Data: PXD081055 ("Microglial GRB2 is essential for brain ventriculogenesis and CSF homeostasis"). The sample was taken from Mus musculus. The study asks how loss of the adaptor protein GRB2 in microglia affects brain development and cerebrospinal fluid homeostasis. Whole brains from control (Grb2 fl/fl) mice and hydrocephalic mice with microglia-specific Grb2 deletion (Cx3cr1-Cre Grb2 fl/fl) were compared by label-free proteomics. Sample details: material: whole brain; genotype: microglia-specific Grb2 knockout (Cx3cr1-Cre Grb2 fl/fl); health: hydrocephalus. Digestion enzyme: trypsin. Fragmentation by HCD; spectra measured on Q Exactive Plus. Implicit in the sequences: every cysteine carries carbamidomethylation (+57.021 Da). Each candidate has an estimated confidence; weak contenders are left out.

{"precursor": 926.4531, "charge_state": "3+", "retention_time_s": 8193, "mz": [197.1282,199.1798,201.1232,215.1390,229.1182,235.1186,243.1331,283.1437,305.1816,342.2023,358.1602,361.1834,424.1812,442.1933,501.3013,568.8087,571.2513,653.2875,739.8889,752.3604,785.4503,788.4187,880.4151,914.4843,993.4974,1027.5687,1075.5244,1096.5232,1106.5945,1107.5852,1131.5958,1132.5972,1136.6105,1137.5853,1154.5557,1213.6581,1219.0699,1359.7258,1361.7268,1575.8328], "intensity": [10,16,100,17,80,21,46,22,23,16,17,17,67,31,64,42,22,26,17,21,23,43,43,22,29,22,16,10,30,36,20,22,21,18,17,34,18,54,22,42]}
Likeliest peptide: DIIEDEDGIAMPHQWLEGNLPVSAK
Match confidence: fairly confident, 90%
Formula: C122H189N31O41S | Calculated mass: 2776.3378 Da | Backbone bonds with an ion: 10 of 24 | Protein match: Diacylglycerol kinase delta (Dgkd, E9PUQ8) | Taxon: Mus musculus | Observed mass: 2776.337 Da | Residues the ladder does not order: D1-I2, E4-M11, H13-Q14, G18-L20, P21-V22, S23-K25
Assignments: a2 at 201.1232 | b2 at 229.1182 | y5 at 501.3013 | int(IE) at 243.1331 | y14++ at 788.4187 | y14 at 1575.8328 | y11 at 1213.6581 | y3 at 305.1816 | y8 at 785.4503 | y9 at 914.4843 | y10 at 1027.5687 | int(PH) at 235.1186 | int(IE-CO) at 215.1390 | int(IED) at 358.1602 | y13++ at 739.8889 | b3 at 342.2023 | int(PV) at 197.1282